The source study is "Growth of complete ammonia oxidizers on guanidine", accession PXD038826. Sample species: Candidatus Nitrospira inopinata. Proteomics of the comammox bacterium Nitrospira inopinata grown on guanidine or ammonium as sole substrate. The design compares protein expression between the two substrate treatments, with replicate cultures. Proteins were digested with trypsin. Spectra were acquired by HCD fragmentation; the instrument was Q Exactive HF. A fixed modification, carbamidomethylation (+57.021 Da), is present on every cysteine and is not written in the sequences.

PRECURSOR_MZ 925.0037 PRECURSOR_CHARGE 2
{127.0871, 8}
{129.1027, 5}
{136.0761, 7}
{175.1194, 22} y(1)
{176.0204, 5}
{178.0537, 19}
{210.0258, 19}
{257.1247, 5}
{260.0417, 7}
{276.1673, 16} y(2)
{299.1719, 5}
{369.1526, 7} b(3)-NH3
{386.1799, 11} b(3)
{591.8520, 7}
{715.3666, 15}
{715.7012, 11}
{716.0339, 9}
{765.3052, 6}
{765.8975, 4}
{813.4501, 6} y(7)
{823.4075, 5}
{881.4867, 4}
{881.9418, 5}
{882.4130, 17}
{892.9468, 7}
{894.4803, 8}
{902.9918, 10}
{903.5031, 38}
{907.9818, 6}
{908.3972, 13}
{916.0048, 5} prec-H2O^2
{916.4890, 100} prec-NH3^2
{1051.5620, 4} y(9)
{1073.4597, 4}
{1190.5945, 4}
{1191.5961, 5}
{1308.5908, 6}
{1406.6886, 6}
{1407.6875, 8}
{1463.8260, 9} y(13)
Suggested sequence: [+43.0058]-RADIISVHTPLTPETR (35%)
Measured neutral mass: 1847.993 Da